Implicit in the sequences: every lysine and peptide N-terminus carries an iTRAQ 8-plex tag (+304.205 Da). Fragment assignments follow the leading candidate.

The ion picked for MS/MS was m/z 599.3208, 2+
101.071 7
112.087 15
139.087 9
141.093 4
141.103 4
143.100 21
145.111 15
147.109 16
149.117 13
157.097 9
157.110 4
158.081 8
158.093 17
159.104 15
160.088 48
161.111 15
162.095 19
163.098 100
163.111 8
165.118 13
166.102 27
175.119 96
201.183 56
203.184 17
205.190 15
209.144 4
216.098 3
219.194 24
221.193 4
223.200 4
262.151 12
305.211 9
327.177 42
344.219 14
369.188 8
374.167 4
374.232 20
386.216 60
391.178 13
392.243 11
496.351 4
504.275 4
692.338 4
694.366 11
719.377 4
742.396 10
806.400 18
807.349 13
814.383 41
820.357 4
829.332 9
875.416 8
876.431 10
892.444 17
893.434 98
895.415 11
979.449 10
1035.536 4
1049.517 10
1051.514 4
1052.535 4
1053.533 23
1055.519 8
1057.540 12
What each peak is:
- Imm-Q, 101.07
- Imm-R-17, 112.09
- y1-18, 157.11
- y1-17, 158.09
- y1, 175.12
- tag ion, 305.21
- y3-17, 374.17
- b1, 392.24
- y4, 504.28
- b4, 694.37
- y6, 719.38
- y7, 806.40
Match: SSSQLSER 0.45; alternatively SSSQLESR 0.15; alternatively anything else 0.40
Observed mass: 1196.627 Da

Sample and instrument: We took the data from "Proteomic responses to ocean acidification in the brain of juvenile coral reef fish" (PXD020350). Derived from Acanthochromis polyacanthus. Sample details: material: whole brain; time: juvenile, 5 weeks old; extract: protein, tryptic peptides, SCX fractionated; mixed channels: control and elevated CO2 (short-term, long-term, inter-generational) for sensitive and tolerant parental phenotypes. The digesting enzyme was trypsin. Instrument = Q Exactive HF.